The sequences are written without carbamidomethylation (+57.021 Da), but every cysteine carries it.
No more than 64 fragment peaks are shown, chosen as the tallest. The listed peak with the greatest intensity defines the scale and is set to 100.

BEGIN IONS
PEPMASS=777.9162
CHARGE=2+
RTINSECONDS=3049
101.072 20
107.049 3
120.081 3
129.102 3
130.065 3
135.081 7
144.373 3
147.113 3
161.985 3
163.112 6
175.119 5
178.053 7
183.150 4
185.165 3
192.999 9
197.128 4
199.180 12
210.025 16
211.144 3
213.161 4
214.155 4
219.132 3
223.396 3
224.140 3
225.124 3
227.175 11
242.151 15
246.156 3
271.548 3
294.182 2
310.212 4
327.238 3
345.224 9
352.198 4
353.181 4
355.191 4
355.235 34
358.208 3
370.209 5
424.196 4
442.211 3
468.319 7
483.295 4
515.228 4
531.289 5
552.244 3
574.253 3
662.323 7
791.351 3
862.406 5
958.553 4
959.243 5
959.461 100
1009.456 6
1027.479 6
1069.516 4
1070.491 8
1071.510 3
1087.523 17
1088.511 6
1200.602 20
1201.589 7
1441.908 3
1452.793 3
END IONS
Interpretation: LLQLQPAEMADVAR
Reliability: 99%
Not ruled out: n/a
Elemental formula: C67H115N19O21S
Theoretical neutral mass: 1553.8236 Da
Intensity explained: 63%
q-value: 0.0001
Neutral mass: 1553.818 Da
Order taken from the database: A7-E8, A10-D11
Fragment annotation: {"y_1+": 175.119, "y_2+": 246.156, "y_3+": 345.224, "y_5+": 531.289, "y_6+": 662.323, "y_8+": 862.406, "y_9+": 959.461, "y_10+": 1087.523, "y_11+": 1200.602, "b_2+": 227.175, "b_3+": 355.235, "b_4+": 468.319, "y_10-H2O+": 1069.516, "y_10-NH3+": 1070.491, "a_2+": 199.180, "a_3+": 327.238, "int LQ-CO": 214.155, "int LQ": 242.151, "int QLQ": 370.209, "int LQLQ": 483.295, "imm Q": 101.072}

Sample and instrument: The digestion used trypsin. The spectra come from Q Exactive, and fragmentation was by HCD.